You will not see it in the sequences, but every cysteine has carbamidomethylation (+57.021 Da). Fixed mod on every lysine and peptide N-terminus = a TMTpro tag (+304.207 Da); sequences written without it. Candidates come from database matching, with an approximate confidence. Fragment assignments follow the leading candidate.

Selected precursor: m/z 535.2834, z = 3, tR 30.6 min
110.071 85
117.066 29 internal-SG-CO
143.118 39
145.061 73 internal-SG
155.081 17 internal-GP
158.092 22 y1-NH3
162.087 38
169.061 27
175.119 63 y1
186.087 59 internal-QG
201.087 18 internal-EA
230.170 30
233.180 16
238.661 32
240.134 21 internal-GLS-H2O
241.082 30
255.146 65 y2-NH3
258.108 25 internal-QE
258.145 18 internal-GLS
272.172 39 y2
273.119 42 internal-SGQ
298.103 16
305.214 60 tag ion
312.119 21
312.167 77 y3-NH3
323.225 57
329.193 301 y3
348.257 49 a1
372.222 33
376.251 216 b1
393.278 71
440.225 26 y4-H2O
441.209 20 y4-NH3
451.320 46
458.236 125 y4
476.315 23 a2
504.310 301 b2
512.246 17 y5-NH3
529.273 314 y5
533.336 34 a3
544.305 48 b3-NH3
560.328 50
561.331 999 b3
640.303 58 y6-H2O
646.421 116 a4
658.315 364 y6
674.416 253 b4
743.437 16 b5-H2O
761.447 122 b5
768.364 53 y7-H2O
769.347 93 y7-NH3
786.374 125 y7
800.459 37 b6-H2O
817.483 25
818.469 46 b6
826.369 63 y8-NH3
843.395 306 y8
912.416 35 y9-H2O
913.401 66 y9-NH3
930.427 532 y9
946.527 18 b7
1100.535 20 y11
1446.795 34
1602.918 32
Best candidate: AQGLSGQEAEGPR
Confidence: confident
Mods: only the fixed ones | Chemical formula: C60[13C]7H111N19[15N]2O24 | Theoretical neutral mass: 1602.8286 Da | Matched intensity: 89% | Bond coverage: 12 of 12 | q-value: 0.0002 | Organism: Rattus norvegicus | Observed mass: 1602.828 Da

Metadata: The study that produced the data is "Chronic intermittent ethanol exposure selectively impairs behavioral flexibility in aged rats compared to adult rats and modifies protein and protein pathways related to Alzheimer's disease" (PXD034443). Source species: Rattus norvegicus. Conditions of this sample: material: hippocampus; time: aged (70 weeks old at start); tmt mix: ethanol gavage and water gavage rats; fraction: 14. Enzyme: trypsin. The instrument was Q Exactive HF.